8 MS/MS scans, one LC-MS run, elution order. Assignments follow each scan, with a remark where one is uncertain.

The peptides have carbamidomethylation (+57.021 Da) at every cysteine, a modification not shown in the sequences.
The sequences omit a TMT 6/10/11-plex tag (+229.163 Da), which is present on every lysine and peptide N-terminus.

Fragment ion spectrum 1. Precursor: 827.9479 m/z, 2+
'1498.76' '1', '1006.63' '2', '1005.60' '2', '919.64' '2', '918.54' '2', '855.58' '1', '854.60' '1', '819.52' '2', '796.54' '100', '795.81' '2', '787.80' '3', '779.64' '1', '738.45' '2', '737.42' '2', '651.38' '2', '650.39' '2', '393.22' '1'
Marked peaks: 393.22 is b1, 650.39 is b3, 651.38 is y3, 737.42 is b4, 918.54 is y6, 1005.60 is y7, 1006.63 is y7 isotope
Proposed sequence: YQESPGIQM(ox)K
How sure: fairly high
Share of listed intensity explained: 10%
Backbone bonds with an ion: 4 of 9

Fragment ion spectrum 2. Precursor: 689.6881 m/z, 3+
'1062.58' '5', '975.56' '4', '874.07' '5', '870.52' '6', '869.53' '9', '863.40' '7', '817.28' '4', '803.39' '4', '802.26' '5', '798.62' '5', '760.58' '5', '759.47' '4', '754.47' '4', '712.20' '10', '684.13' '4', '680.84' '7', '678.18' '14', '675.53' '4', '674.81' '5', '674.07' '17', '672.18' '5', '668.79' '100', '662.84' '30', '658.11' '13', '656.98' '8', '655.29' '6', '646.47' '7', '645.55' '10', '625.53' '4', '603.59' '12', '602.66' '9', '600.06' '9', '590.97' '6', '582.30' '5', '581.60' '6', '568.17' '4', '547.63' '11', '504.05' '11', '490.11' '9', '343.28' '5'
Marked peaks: 343.28 is b1, 504.05 is b7 2+, 547.63 is b8 2+, 600.06 is y10 2+, 625.53 is b4, 645.55 is y5, 712.20 is b11 2+, 754.47 is b5, 759.47 is y6, 760.58 is b12 2+, 869.53 is b6
Proposed sequence: LPGQEDHSSQNPLIM(ox)R
How sure: high
Share of listed intensity explained: 21%
Backbone bonds with an ion: 9 of 15

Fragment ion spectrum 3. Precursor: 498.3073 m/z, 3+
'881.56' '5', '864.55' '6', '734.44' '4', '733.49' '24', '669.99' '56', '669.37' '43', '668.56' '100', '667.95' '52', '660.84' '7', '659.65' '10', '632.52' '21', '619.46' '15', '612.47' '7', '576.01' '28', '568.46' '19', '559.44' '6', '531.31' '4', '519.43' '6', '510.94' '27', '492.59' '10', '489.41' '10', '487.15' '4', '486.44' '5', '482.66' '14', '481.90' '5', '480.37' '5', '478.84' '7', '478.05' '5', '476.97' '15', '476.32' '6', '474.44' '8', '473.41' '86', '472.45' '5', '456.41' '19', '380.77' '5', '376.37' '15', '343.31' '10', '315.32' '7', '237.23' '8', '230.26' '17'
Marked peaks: 237.23 is y2 2+, 343.31 is b1, 376.37 is y1, 380.77 is y4 2+, 456.41 is b2, 473.41 is y2, 474.44 is y2 isotope, 492.59 is parent-H2O 3+, 510.94 is b6 2+, 519.43 is y6 2+, 559.44 is b7 2+, 576.01 is y7 2+, 612.47 is y3-NH3, 619.46 is b3, 733.49 is b4, 734.44 is b4 isotope, 864.55 is b5
Proposed sequence: ILYNMRPK
How sure: high
Share of listed intensity explained: 40%
Backbone bonds with an ion: 7 of 7

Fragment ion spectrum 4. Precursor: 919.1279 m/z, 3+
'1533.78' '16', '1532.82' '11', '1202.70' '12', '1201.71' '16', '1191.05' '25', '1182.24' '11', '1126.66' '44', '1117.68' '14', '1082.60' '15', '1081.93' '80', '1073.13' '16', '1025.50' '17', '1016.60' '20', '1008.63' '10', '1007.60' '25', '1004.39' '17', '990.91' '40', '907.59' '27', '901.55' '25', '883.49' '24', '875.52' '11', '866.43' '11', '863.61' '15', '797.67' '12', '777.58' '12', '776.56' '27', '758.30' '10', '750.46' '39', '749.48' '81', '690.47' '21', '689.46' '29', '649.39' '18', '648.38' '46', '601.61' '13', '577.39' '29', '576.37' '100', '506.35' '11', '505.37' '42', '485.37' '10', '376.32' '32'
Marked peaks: 376.32 is y1, 485.37 is b3, 505.37 is y2, 506.35 is y2 isotope, 576.37 is y3, 577.39 is y3 isotope, 648.38 is b4, 649.39 is b4 isotope, 689.46 is y4, 749.48 is b5, 750.46 is b5 isotope, 776.56 is y5, 777.58 is y5 isotope, 863.61 is y6, 990.91 is b17 2+, 1004.39 is y17 2+, 1007.60 is y8, 1008.63 is y8 isotope, 1191.05 is b21 2+, 1201.71 is b9, 1202.70 is b9 isotope, 1532.82 is b12
Proposed sequence: SPAYTPQNLDSESESGSSIAEK
How sure: high
Share of listed intensity explained: 63%
Backbone bonds with an ion: 12 of 21

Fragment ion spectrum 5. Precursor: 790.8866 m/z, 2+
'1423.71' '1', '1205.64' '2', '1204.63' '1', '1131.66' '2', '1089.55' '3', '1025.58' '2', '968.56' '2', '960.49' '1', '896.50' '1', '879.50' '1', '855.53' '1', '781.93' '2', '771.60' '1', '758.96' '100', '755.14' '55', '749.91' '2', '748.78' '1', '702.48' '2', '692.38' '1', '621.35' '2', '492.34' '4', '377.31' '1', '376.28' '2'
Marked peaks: 492.34 is b2, 621.35 is b3, 692.38 is b4, 855.53 is b5, 968.56 is b6, 1089.55 is y8, 1131.66 is b7
Proposed sequence: FDEAYIYM(ox)QR
How sure: fairly high
Share of listed intensity explained: 8%
Backbone bonds with an ion: 6 of 9

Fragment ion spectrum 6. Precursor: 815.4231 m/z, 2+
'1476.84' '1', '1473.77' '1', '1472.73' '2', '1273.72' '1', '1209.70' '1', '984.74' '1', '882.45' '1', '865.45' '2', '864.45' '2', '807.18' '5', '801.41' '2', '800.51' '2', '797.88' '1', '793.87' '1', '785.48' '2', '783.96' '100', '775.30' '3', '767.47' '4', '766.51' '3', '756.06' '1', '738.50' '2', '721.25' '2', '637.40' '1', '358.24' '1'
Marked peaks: 637.40 is y3, 766.51 is y4
Proposed sequence: QMM(ox)IDEFNK
How sure: low
Also possible: QM(ox)MIDEFNK (very low)
The doubt is over which residue is modified.

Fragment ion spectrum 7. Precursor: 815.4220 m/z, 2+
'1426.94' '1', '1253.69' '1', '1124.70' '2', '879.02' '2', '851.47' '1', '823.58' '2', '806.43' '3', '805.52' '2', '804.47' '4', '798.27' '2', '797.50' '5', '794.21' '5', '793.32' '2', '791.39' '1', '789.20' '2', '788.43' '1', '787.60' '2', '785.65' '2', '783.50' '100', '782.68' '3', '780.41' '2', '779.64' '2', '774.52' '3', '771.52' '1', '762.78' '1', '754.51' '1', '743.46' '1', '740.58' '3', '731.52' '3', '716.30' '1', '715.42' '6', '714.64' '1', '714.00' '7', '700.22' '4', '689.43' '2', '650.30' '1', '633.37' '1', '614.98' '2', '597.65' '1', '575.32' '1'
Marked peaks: none made
Proposed sequence: M(ox)EATELSSFTIR
How sure: fairly high
Share of listed intensity explained: 0%
Backbone bonds with an ion: 0 of 11

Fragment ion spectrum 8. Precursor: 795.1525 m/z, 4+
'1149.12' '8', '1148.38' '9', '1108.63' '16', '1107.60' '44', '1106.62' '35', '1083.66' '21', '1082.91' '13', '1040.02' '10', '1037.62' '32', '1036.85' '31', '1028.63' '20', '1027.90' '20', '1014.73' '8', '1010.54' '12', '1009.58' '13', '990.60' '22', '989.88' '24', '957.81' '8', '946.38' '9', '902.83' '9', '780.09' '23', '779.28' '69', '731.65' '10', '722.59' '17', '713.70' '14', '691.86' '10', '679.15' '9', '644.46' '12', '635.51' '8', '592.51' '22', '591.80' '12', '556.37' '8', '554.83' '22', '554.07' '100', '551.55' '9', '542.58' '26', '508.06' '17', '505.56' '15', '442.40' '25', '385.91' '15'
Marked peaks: 385.91 is b5 2+, 442.40 is b6 2+, 508.06 is b7 2+, 551.55 is b8 2+, 554.07 is y9 2+, 556.37 is y4, 644.46 is b10 2+, 731.65 is b12 2+, 779.28 is b13-H2O 2+ or b13-NH3 2+, 902.83 is y16 2+, 946.38 is y17 2+, 957.81 is b16 2+, 989.88 is y18 2+, 1009.58 is y8, 1036.85 is b18 2+, 1082.91 is y20 2+, 1106.62 is y9, 1148.38 is y21 2+
Proposed sequence: M(ox)HAGQLMSVSSSLPIEGTPPPQMPHFR
How sure: fairly high
Share of listed intensity explained: 51%
Backbone bonds with an ion: 12 of 26

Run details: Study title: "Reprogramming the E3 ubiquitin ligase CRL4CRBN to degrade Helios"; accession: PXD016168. The biological source of the sample is Homo sapiens. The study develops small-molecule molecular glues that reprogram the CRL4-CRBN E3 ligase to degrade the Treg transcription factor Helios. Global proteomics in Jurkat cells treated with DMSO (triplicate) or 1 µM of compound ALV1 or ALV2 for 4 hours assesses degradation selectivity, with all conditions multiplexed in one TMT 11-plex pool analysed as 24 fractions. Conditions of this sample: run type: fraction series; strain: Jurkat; material: cells; health: T-cell acute lymphoblastic leukemia cell line; time: 4 hours; tmt channels: vehicle (DMSO) x3, ALV1 1 µM, ALV2 1 µM; fraction: 22. Digestion protease: trypsin. Precursors were fragmented using CID; instrument: Orbitrap Fusion Lumos. Low-resolution MS/MS; allow 0.5 m/z on fragment masses.